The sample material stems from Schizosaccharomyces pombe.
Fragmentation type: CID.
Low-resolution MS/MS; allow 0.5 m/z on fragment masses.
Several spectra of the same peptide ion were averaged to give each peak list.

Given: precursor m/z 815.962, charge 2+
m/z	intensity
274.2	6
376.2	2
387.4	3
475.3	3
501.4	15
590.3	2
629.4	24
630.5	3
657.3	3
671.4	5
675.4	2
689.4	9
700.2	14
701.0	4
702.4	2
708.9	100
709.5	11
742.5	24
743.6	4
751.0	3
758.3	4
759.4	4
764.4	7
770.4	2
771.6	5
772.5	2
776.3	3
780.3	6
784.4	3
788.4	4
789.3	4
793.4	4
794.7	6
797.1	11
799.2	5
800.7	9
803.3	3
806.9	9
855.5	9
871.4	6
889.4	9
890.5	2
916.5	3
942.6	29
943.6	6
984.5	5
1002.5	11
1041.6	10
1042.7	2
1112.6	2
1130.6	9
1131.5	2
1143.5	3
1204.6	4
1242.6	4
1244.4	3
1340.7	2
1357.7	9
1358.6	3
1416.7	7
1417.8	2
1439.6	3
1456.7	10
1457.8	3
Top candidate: ITPDYVSLLQNLVR 99%
Mods: none
Monoisotopic mass: 1629.9090 Da
Intensity explained: 72%
Protein match: Probable clathrin heavy chain (chc1, Q10161)
Residues: 508-521
Order not fixed by the main ion series: I1-T2, P3-D4
Labelled peaks: 274.2 -> y2 | 387.4 -> y3 | 501.4 -> y4 | 590.3 -> b5 | 629.4 -> y5 | 630.5 -> y5 13C | 671.4 -> b6-H2O | 689.4 -> b6 | 708.9 -> y12²⁺ | 742.5 -> y6 | 743.6 -> y6 13C | 758.3 -> b7-H2O | 776.3 -> b7 | 806.9 -> precursor-H2O²⁺ | 855.5 -> y7 | 871.4 -> b8-H2O | 889.4 -> b8 | 890.5 -> b8 13C | 942.6 -> y8 | 943.6 -> y8 13C | 984.5 -> b9-H2O | 1002.5 -> b9 | 1041.6 -> y9 | 1042.7 -> y9 13C | 1112.6 -> b10-H2O | 1130.6 -> b10 | 1131.5 -> b10 13C | 1204.6 -> y10 | 1340.7 -> b12-NH3 | 1357.7 -> b12 | 1358.6 -> b12 13C | 1416.7 -> y12 | 1417.8 -> y12 13C | 1456.7 -> b13 | 1457.8 -> b13 13C